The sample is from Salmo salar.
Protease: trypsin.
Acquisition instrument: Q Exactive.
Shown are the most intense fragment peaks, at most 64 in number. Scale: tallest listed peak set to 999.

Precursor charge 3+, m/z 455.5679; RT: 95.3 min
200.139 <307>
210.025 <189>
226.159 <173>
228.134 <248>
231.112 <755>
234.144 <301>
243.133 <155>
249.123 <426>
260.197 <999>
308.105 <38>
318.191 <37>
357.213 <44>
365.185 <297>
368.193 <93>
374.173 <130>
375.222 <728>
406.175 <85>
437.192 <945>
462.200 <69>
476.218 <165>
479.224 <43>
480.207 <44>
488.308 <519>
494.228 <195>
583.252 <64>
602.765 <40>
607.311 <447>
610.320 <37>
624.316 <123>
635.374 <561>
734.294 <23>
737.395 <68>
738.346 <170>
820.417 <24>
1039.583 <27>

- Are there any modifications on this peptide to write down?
  Nope.

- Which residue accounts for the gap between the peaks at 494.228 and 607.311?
  The gap equals 113.083 and corresponds to leucine or isoleucine (L/I), which has a residue mass of 113.084.

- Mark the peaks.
  a_2 at 200.14, b_2 at 228.13, y_2 at 234.14, y_3 at 365.19, b_4-18 at 368.19, internal MLE at 374.17, y_4-18 at 476.22, y_4 at 494.23, y_5 at 607.31, b_6-17 at 610.32, y_6 at 738.35

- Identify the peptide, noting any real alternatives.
  NLGTQLMLEMSK 0.99

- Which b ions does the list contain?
  b2.

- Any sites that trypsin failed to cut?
  The peptide contains none.

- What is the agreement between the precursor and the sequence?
  The computed m/z is 455.5686; the error is therefore -1.5 ppm.